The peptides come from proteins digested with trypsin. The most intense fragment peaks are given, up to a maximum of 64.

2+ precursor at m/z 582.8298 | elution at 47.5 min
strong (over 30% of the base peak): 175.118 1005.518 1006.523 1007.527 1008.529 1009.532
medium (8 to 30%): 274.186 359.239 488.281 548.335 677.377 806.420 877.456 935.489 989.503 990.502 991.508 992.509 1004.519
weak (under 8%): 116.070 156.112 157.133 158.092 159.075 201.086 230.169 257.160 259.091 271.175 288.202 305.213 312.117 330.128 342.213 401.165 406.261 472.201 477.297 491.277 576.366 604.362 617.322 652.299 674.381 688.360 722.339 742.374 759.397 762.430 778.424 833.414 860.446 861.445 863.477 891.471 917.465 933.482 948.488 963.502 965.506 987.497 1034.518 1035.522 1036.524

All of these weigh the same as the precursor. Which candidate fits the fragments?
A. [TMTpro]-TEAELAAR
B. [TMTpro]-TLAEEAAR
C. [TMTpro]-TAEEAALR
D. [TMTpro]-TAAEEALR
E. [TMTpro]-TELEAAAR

Option D. Compare the matched b and y ions: 3 for A, 3 for B, 9 for C, 13 for D and 3 for E.

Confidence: 0.99
Peak annotations: y1-NH3 158.09; y1 175.12; y2-NH3 271.18; y2 288.20; intact tag 305.21; int AEE-H2O 312.12; int AEE 330.13; y3-NH3 342.21; y3 359.24; int AAEE 401.17; b1 406.26; b2 477.30; y4 488.28; b3 548.34; y5 617.32; b4 677.38; y6 688.36; y7-NH3 742.37; y7 759.40; a5 778.42; b5 806.42; b6 877.46